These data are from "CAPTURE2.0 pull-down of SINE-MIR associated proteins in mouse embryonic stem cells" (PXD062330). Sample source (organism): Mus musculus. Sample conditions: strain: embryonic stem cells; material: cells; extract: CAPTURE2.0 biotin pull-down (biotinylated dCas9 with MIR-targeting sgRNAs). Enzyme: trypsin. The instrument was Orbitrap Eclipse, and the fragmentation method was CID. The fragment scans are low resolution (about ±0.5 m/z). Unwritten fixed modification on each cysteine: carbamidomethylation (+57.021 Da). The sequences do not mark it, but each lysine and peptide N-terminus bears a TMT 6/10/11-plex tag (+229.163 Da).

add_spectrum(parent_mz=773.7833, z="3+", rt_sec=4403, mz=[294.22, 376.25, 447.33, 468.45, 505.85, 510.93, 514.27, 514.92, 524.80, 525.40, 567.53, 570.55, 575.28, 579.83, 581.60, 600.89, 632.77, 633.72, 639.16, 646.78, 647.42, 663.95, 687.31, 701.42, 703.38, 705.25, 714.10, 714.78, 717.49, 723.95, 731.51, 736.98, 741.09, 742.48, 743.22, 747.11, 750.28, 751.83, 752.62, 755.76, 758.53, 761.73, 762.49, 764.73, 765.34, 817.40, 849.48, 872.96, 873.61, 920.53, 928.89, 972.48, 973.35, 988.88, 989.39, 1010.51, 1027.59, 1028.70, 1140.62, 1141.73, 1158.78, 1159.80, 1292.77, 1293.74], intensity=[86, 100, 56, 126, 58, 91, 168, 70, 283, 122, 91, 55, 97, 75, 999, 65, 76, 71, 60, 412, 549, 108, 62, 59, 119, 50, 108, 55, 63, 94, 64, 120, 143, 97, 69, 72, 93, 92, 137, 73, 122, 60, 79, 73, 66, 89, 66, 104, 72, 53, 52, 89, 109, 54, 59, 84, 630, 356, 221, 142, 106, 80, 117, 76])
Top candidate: LPPGHFGLLMPLNQQAK
Posterior probability: 99%
Molecular formula: C102[13C]8H177N25[15N]2O25S
Explained intensity: 52%
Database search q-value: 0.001
Protein: Pro-Pol-dUTPase polyprotein (pro-pol-dUTPase, V9H0W7)
Residues whose order the peaks leave open: L1-H5, F6-G7, P11-L12
Explained peaks:
m/z 376.25: y1
m/z 447.33: y2
m/z 575.28: y3
m/z 703.38: y4
m/z 817.40: y5
m/z 1027.59: y7
m/z 514.27: y7^2+
m/z 1158.78: y8
m/z 579.83: y8^2+
m/z 731.51: b5
m/z 468.45: b7^2+
m/z 524.80: b8^2+
m/z 581.60: b9^2+
m/z 1292.77: b10
m/z 646.78: b10^2+
m/z 751.83: b12^2+
m/z 872.96: b14^2+
m/z 972.48: b16^2+
m/z 1010.51: y7-17
m/z 1028.70: y7 isotope
m/z 1159.80: y8 isotope
m/z 1293.74: b10 isotope